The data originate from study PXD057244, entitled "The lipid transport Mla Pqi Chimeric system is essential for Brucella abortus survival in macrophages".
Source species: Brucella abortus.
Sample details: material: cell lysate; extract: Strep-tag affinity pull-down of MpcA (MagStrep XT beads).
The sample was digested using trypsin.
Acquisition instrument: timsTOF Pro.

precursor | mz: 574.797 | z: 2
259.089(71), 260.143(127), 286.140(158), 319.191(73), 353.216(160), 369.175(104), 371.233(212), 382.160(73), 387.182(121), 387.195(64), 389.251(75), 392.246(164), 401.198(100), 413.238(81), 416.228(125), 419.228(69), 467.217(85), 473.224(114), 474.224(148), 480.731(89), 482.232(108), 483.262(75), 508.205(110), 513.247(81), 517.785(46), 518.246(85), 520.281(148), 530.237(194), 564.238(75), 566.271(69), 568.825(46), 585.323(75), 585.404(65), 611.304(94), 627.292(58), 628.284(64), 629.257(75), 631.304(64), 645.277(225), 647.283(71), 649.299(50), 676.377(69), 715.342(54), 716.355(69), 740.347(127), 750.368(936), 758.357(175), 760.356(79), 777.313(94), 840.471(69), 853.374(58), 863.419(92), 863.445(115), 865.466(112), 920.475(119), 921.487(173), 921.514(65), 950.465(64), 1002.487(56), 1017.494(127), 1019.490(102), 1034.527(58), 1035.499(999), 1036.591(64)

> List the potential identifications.
IDGITEEIMK, 99%

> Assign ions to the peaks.
y(9) at 1035.499, y(6) at 750.368, b(7) at 758.357, b(3) at 286.140, y(4) at 520.281, y(2)-18 at 260.143, b(7)-18 at 740.347, y(9)-18 at 1017.494, y(8) at 920.475, y(7) at 863.445, internal ITEE at 473.224, b(6)-18 at 611.304, y(5)-18 at 631.304, b(9) at 1002.487

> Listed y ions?
y4, y6, y7, y8 and y9.